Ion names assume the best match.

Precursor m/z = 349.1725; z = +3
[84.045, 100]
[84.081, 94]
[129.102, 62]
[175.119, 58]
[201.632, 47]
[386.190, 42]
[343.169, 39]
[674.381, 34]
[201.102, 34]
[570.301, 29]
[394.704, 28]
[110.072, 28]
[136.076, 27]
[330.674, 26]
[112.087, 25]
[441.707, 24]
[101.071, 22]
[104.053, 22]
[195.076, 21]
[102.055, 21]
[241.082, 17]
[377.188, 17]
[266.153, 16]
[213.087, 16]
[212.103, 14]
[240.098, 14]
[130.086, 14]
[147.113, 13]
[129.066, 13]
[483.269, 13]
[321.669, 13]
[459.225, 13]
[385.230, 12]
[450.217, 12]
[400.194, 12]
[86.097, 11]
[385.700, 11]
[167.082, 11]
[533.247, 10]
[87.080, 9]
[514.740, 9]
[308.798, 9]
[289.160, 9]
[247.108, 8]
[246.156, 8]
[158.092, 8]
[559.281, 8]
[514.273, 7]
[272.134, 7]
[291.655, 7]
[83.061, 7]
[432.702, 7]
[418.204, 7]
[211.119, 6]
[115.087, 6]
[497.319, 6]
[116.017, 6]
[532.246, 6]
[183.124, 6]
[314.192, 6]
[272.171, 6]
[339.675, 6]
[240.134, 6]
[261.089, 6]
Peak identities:
- 84.045: immonium E-H2O
- 101.071: a1
- 102.055: immonium E
- 112.087: immonium R-NH3
- 158.092: y1-NH3
- 175.119: y1
- 201.632: y3 2+
- 240.098: b2-H2O
- 241.082: b2-NH3
- 266.153: y4 2+
- 314.192: y2-NH3
- 321.669: y5-H2O 2+
- 330.674: y5 2+
- 343.169: precursor-H2O 3+
- 385.230: y3-NH3
- 385.700: y6-H2O 2+
- 386.190: y6-NH3 2+
- 394.704: y6 2+
- 450.217: y7-H2O 2+
- 459.225: y7 2+
- 514.273: y4-NH3
Best match: QEQEEARR, probability 0.99
PTMs: none
Calculated mass: 1044.4948 Da
Precursor error: +0.8 ppm
Bonds covered: 6 of 7
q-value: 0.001
Neutral mass: 1044.496 Da
Order not fixed by the main ion series: A6-R7

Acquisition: Species listed for the study: Macaca mulatta and Rattus norvegicus. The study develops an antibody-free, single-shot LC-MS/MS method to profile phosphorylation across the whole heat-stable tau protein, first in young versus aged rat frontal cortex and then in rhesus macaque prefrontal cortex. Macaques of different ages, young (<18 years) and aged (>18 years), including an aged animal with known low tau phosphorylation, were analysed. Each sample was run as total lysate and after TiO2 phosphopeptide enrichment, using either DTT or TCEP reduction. Sample conditions: material: dorsolateral prefrontal cortex; time: 25.3 years of age; age group: aged; extract: heat-stable fraction, total lysate (unenriched). Enzyme: trypsin. Acquisition instrument: Q Exactive.